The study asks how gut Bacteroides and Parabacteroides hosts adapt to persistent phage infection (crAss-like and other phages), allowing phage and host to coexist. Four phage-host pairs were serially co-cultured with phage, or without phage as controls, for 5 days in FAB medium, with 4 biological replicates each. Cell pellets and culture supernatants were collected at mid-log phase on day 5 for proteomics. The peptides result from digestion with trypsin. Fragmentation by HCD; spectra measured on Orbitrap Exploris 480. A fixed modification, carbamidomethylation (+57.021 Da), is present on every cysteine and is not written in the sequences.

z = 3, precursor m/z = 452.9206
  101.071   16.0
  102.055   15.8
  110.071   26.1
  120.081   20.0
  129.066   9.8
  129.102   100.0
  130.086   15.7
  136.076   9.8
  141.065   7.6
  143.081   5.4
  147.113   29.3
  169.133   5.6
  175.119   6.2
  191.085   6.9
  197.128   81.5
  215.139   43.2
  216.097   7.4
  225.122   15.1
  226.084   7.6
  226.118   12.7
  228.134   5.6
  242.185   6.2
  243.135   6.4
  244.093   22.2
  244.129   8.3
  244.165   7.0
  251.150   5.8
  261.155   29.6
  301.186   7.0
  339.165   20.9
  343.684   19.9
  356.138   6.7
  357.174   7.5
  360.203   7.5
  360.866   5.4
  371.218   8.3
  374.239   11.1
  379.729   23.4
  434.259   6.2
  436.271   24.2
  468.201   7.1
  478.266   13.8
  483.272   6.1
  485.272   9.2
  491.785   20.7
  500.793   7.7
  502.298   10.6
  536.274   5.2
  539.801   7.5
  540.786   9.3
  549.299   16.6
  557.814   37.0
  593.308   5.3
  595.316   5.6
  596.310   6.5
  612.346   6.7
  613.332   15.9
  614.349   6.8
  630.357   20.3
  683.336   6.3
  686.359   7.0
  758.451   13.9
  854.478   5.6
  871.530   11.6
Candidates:
* ELNELKQQINK, secure
PTMs: none | Mass error: -0.7 ppm | Intensity explained: 62% | Backbone bonds with an ion: 9 of 10 | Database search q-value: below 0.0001 | Protein match: UDP-3-O-acylglucosamine N-acyltransferase (lpxD, A0A414LBL6) | Residues: 336-346 | Organism: Bacteroides intestinalis | Precursor neutral mass: 1355.740 Da | Order not fixed by the main ion series: E1-L2
Fragment annotation: imm Q 101.071 | a1 102.055 | y1-H2O 129.102 | y1-NH3 130.086 | y1 147.113 | a2 215.139 | int NE-CO 216.097 | b2-H2O 225.122 | int LN 228.134 | int LK 242.185 | b2 243.135 | int NE 244.093 | y2-NH3 244.129 | y2 261.155 | b3-H2O 339.165 | b3 357.174 | y6-NH3^2+ 371.218 | y3 374.239 | y6^2+ 379.729 | y7^2+ 436.271 | y4-NH3 485.272 | y8-H2O^2+ 491.785 | y8^2+ 500.793 | y4 502.298 | b9-H2O^2+ 539.801 | y9-NH3^2+ 549.299 | y9^2+ 557.814 | y5-NH3 613.332 | y5 630.357 | y6 758.451 | y7 871.530